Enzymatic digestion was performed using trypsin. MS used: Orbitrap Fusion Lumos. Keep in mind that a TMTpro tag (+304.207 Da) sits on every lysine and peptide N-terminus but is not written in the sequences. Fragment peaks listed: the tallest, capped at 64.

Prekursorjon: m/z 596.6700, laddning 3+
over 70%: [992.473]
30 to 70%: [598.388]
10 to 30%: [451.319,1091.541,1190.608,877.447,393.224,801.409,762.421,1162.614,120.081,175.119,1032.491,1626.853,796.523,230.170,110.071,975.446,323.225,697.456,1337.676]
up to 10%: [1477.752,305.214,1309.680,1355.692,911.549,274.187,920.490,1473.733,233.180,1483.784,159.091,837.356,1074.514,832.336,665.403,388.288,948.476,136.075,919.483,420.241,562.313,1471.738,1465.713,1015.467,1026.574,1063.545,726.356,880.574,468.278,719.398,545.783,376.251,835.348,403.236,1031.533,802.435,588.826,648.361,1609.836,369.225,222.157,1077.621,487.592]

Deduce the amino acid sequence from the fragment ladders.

Precursor (3+) at m/z 596.6700: neutral mass 1786.988 Da.

y ladder from the C-terminus, baseline water + proton = 19.018:
y1 451.319: +432.301 = K(+304.21)
y2 598.388: +147.069 = F
y3 697.456: +99.068 = V
y4 796.523: +99.067 = V
y5 911.549: +115.026 = D
y6 1026.574: +115.025 = D
Taking the last y ion from MH+ leaves 761.42 = unidentified residues

Series: b; read from: N-terminus; start: a proton (1.007):
b? 762.421: +761.414 = unidentified residues
b? 877.447: +115.026 = D
b? 992.473: +115.026 = D
b? 1091.541: +99.068 = V
b? 1190.608: +99.067 = V
b? 1337.676: +147.068 = F
Last b ion to whole peptide (MH+, less water): 432.31 = K(+304.21)

Sequence with mass gaps: [761.414 Da]DDVVFK.

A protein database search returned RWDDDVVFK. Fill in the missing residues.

761.414 Da is [TMTpro]-RWD, whose residues add up to 761.415.
The whole peptide comes to 1786.986 Da, against 1786.988 measured.

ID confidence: near certain
Peaks accounted for: 120.081 -> immonium F, 159.091 -> immonium W, 305.214 -> tag ion, 451.319 -> y1+, 598.388 -> y2+, 697.456 -> y3+, 762.421 -> b3+, 796.523 -> y4+, 877.447 -> b4+, 911.549 -> y5+, 975.446 -> b5-NH3+, 992.473 -> b5+, 1026.574 -> y6+, 1063.545 -> a6+, 1074.514 -> b6-NH3+, 1091.541 -> b6+, 1162.614 -> a7+, 1190.608 -> b7+, 1309.680 -> y8-H2O+, 1337.676 -> b8+